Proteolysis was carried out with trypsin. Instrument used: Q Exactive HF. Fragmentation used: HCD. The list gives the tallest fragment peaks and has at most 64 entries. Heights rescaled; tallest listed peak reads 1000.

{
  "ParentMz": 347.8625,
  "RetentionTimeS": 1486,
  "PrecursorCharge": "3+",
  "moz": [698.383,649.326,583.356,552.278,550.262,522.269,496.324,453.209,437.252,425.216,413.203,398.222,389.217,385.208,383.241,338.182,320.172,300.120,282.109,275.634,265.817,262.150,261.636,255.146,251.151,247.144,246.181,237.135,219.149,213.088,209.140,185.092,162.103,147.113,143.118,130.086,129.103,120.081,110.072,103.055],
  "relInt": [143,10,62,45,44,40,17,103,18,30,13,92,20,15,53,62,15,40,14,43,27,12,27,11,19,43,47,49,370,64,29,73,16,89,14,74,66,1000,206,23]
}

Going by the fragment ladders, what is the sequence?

Precursor m/z 347.8625 at 3+ works out to 1040.566 Da neutral mass.

y series, C-terminal residue first, counted from water plus a proton (19.018):
y1 147.113: +128.095 = K
y2 246.181: +99.068 = V
y3 383.241: +137.060 = H
y4 496.324: +113.083 = L/I
y5 583.356: +87.032 = S
y6 698.383: +115.027 = D
Spacing between the final y ion and MH+: 343.19 = an unresolved gap

Putting the steps together: [343.19]DSLHVK. This is not a full sequence. I and L are not distinguished.

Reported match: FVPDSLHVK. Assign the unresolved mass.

Gap 343.19 -> FVP (343.190)
Its calculated mass is 1040.565 Da, and the precursor gives 1040.566.

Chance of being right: 0.99
Matched peaks: 110.072 -> imm(H), 120.081 -> imm(F), 129.103 -> y(1)-H2O, 130.086 -> y(1)-NH3, 147.113 -> y(1), 185.092 -> int(PD-CO), 209.140 -> int(HV-CO), 213.088 -> int(PD), 219.149 -> a(2), 237.135 -> int(HV), 246.181 -> y(2), 247.144 -> b(2), 251.151 -> int(LH), 265.817 -> y(7)³⁺, 282.109 -> int(PDS-H2O), 300.120 -> int(PDS), 320.172 -> int(SLH-H2O), 338.182 -> int(SLH), 383.241 -> y(3), 389.217 -> y(7)-H2O²⁺, 398.222 -> y(7)²⁺, 413.203 -> int(PDSL), 437.252 -> int(SLHV), 453.209 -> int(DSLH), 496.324 -> y(4), 550.262 -> int(PDSLH), 583.356 -> y(5), 649.326 -> int(PDSLHV), 698.383 -> y(6)